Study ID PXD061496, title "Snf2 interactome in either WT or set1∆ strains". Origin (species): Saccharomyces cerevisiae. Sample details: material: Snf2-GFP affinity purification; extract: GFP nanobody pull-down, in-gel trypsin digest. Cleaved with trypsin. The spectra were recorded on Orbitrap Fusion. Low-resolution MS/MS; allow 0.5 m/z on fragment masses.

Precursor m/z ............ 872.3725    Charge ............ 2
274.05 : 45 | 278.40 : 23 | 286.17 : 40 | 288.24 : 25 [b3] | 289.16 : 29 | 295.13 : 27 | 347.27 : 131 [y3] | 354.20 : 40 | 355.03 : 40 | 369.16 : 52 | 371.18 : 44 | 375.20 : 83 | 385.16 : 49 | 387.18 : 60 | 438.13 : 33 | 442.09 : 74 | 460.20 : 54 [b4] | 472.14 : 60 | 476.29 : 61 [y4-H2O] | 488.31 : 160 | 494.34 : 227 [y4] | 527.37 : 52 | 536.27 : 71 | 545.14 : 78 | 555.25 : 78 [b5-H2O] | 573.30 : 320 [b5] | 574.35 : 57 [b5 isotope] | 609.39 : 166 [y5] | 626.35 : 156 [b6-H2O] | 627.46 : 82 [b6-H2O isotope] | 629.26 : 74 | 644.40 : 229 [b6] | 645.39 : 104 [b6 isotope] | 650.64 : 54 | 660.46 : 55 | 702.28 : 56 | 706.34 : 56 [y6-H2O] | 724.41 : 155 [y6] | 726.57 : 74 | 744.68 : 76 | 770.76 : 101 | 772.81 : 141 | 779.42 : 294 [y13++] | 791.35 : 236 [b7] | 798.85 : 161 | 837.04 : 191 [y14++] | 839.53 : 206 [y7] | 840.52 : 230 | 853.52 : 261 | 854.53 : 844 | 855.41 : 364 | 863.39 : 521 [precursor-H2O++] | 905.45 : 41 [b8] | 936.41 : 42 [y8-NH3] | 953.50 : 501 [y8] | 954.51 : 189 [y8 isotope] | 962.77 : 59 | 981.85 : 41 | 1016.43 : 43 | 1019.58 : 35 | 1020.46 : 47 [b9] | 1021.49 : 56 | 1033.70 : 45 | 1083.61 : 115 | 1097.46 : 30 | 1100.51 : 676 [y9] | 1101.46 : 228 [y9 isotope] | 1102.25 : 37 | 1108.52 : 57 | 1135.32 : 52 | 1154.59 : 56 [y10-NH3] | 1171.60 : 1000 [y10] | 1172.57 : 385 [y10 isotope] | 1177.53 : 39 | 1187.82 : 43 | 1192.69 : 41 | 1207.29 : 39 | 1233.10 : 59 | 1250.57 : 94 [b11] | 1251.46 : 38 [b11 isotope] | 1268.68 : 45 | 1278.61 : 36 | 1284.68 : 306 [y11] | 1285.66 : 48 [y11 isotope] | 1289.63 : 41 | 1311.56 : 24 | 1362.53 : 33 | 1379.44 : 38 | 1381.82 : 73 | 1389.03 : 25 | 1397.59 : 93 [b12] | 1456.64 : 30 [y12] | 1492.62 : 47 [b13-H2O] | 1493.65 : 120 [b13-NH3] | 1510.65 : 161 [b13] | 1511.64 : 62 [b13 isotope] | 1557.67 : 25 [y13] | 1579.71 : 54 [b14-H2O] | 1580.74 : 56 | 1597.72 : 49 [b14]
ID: ADTD(+57.02)LAM(+15.99)NDDDFLSK
Estimated confidence: fairly confident
Other candidates: n/a
Elemental formula: C71H110N18O31S
Calculated mass: 1742.7305 Da
Error: -0.0 ppm
Explained intensity: 62%
Source protein: Transcription regulatory protein SNF2 (SNF2, P22082)
Protein's organism: Saccharomyces cerevisiae
Neutral mass: 1742.730 Da